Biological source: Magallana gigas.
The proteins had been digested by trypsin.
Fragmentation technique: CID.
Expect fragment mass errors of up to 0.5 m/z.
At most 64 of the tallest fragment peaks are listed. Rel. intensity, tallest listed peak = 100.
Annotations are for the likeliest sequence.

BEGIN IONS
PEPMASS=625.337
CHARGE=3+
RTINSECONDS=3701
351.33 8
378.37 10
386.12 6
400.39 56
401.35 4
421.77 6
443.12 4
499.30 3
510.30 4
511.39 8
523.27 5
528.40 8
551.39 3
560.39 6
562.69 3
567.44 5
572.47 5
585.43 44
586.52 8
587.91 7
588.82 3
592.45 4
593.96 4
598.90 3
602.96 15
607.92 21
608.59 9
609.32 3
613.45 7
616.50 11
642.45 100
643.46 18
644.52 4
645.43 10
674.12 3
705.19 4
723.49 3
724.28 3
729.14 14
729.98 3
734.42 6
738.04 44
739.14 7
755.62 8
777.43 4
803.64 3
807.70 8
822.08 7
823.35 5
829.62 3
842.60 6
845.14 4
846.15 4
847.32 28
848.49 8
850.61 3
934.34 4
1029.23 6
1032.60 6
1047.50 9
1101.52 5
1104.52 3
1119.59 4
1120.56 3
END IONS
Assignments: y4 (400.39); y5 (528.40); y6 (585.43); y7 (642.45); y8 (755.62); y8(2+) (378.37); y9 (842.60); y16(2+) (845.14); b9 (1032.60); b10 (1119.59); b10(2+) (560.39); b12(2+) (645.43); b14(2+) (738.04); b16(2+) (822.08); b17(2+) (850.61); y5-NH3 (511.39); y6-H2O (567.44); b11-H2O(2+) (607.92); b14-H2O(2+) (729.14); y4+i (401.35); y6+i (586.52); y7+i (643.46); b10+i (1120.56)
Interpretation: GKPQVFFDISIGGQPAGR - almost certain, 99%
Modifications: none
Calculated mass: 1872.9846 Da
Neutral mass: 1872.989 Da
Residues whose order the peaks leave open: G1-K2, P3-I9, P15-A16